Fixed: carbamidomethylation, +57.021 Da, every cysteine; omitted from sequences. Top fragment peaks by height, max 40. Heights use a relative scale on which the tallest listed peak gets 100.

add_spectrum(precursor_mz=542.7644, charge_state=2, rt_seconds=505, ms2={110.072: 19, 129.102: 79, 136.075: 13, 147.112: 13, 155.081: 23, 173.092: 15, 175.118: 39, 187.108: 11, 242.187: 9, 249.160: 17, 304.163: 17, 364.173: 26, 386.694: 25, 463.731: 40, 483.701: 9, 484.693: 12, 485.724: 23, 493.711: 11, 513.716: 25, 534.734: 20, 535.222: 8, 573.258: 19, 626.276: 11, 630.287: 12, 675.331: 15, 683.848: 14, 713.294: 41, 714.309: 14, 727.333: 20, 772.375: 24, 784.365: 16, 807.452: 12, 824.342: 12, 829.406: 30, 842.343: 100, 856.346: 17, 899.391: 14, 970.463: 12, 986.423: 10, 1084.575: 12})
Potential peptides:
* SAPGPGPTDASK (90%)
Elemental formula: C45H73N13O18
Monoisotopic mass: 1083.5197 Da
Matched intensity: 26%
Bonds covered: 5 of 11
Specificity: one end was not made by the enzyme
Peak identities: 129.102 = y1-H2O; 147.112 = y1; 386.694 = y8 2+; 463.731 = y10 2+; 675.331 = y7; 772.375 = y8; 829.406 = y9

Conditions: The sample was obtained from Bos taurus. Rumen epithelium ground in liquid nitrogen, lysed in urea buffer, reduced, alkylated, acetone precipitated, trypsin digested and C18 desalted. Label-free nanoLC-MS/MS on a C18 column with a Q Exactive HF, data-dependent top-40 HCD. Sample conditions: strain: Holstein; material: rumen epithelium. The digesting enzyme was trypsin. Acquisition details: instrument Q Exactive HF, fragmentation HCD.